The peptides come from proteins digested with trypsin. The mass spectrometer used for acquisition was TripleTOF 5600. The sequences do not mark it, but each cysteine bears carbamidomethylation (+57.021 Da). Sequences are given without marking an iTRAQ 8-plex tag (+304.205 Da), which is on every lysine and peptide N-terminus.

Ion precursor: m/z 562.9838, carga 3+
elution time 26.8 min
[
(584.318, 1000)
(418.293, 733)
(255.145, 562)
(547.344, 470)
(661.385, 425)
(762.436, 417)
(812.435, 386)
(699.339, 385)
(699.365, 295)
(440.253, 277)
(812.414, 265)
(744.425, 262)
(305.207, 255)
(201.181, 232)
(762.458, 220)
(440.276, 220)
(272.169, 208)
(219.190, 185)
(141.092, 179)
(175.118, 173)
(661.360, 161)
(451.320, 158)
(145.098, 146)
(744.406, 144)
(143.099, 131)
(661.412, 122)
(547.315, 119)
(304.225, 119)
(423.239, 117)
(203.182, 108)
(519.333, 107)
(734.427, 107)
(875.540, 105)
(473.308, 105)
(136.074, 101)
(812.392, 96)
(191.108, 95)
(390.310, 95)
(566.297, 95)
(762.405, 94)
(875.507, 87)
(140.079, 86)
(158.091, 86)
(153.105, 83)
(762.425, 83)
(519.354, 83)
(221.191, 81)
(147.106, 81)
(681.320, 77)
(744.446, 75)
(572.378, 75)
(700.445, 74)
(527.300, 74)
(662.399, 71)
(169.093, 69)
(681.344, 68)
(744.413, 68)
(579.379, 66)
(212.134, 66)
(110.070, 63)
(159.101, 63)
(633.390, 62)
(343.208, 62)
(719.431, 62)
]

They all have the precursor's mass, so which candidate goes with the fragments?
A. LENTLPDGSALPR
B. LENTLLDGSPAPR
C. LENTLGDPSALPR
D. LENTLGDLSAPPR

B, i.e. LENTLLDGSPAPR.

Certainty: 0.99
Annotation: 158.091 is y1-NH3, 175.118 is y1, 255.145 is y2-NH3, 272.169 is y2, 343.208 is y3, 418.293 is b1, 423.239 is y4-NH3, 440.253 is y4, 519.354 is a2, 527.300 is y5, 547.344 is b2, 566.297 is y6-H2O, 584.318 is y6, 633.390 is a3, 661.385 is b3, 681.320 is y7-H2O, 699.339 is y7, 744.425 is b4-H2O, 762.425 is b4, 812.435 is y8, 875.507 is b5